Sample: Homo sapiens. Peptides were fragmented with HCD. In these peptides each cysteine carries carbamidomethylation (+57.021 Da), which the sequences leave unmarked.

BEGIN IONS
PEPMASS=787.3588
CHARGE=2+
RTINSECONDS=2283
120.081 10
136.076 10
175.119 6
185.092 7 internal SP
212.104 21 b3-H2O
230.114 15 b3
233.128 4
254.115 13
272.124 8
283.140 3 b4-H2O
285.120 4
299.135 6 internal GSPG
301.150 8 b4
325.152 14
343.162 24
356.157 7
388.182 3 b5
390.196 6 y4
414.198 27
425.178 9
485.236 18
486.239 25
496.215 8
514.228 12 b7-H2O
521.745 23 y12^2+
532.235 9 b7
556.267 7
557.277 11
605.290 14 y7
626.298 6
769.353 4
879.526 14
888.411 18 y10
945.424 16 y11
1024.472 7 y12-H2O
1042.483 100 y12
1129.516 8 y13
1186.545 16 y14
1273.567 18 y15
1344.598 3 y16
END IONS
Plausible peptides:
  ASAASGSPGPGEGSAGGEK | high
Mods: none
Monoisotopic mass: 1572.7016 Da
Error: +0.9 ppm
Bond coverage: 9 of 18
Stretches of unproven order: A1-A3, P10-E12, G13-A15, G16-K19